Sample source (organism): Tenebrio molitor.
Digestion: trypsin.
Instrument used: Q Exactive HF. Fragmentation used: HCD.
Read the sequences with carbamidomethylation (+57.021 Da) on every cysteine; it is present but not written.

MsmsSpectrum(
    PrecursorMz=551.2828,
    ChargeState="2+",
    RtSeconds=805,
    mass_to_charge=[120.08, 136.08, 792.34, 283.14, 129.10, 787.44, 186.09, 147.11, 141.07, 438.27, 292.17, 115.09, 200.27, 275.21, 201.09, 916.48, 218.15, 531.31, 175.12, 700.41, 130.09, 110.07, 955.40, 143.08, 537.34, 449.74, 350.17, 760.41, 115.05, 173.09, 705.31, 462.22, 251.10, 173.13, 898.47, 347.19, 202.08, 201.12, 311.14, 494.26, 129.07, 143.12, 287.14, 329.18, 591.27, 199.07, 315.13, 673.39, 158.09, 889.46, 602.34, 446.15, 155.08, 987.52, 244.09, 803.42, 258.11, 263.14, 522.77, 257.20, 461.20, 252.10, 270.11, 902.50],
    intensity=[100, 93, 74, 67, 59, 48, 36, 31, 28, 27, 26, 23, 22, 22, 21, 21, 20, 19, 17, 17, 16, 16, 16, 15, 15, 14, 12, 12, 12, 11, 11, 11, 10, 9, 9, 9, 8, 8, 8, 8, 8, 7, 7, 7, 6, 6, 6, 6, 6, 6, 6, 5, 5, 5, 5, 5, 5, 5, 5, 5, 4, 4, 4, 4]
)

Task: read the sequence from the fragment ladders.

The precursor at m/z 551.2828, charge 2+, has a neutral mass of 1100.551 Da.

Series: y; read from: C-terminus; start: water plus a proton (19.018):
y1 147.11: +128.09 = K
y2 275.21: +128.10 = K
y3 438.27: +163.06 = Y
y4 537.34: +99.07 = V
y5 700.41: +163.07 = Y
y6 787.44: +87.03 = S
y7 916.48: +129.04 = E
y8 987.52: +71.04 = A
Difference between MH+ and the last y ion: 114.04 = tentatively N, or G + G

In the b series, reading runs from the N-terminus and begins at a proton (1.007):
b(n) 115.05: +114.04 = tentatively N, or G + G
b(n) 186.09: +71.04 = A
b(n) 315.13: +129.04 = E

These steps get as far as <114.04>AESYVYKK, leaving the gaps open.

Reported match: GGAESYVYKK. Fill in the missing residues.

114.04 Da is GG, whose residues add up to 114.043.
Total: 1100.550 Da calculated, 1100.551 Da from the precursor.

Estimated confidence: very strong, 99%
Interpreted peaks: 115.05 (b2); 129.10 (y1-H2O); 130.09 (y1-NH3); 136.08 (immonium Y); 147.11 (y1); 158.09 (a3); 186.09 (b3); 257.20 (y2-H2O); 258.11 (internal GAE); 275.21 (y2); 287.14 (a4); 315.13 (b4); 350.17 (internal SYV); 438.27 (y3); 449.74 (y7-H2O 2+); 494.26 (y8 2+); 522.77 (y9 2+); 537.34 (y4); 700.41 (y5); 787.44 (y6); 898.47 (y7-H2O); 916.48 (y7); 987.52 (y8)
Probably co-isolated: FYSNEDEAK/2 at m/z 551.74, with 218.15 (y2); 311.14 (b2); 347.19 (y3); 462.22 (y4); 591.27 (y5); 705.31 (y6); 792.34 (y7); 955.40 (y8)